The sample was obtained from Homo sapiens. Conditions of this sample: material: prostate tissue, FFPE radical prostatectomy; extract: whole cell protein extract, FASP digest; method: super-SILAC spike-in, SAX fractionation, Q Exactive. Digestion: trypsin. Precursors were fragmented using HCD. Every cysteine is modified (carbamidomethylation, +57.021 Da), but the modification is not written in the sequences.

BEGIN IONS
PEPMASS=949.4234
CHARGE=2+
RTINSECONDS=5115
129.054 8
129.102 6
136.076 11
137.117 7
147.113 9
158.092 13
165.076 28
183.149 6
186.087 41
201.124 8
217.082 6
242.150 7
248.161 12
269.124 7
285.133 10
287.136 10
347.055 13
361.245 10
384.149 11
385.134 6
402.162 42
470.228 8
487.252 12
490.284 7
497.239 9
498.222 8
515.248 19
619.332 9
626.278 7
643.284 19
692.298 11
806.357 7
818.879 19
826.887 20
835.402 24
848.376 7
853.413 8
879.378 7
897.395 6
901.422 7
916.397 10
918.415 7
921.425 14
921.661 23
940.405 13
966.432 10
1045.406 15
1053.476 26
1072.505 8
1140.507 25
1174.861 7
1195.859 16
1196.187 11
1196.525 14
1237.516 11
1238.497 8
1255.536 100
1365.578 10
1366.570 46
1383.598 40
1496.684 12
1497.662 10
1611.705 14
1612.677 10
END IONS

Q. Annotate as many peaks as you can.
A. 129.102 = y1-18; 147.113 = y1; 158.092 = a2; 186.087 = b2; 217.082 = internal-TD; 242.150 = internal-LQ; 248.161 = y2; 269.124 = b3-18; 287.136 = b3; 361.245 = y3; 384.149 = b4-18; 385.134 = b4-17; 402.162 = b4; 487.252 = a5; 490.284 = y4; 497.239 = b5-18; 498.222 = b5-17; 515.248 = b5; 619.332 = y5; 626.278 = b6-17; 692.298 = y12(2+); 806.357 = y14(2+); 835.402 = y7; 848.376 = y15-17(2+); 940.405 = precursor-18(2+); 1053.476 = y9; 1140.507 = y10; 1237.516 = y11-18; 1238.497 = y11-17; 1255.536 = y11; 1365.578 = y12-18; 1366.570 = y12-17; 1383.598 = y12; 1496.684 = y13; 1611.705 = y14

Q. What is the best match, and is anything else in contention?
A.
#1 NATDLQN[Deamidated]SSMSEEELTK (firm)

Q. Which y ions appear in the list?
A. y1, y2, y3, y4, y5, y7, y9, y10, y11, y12, y13 and y14.

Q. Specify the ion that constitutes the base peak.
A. Identity of m/z 1255.536: y11 - the last 11 residues (NSSMSEEELTK), charge 1+.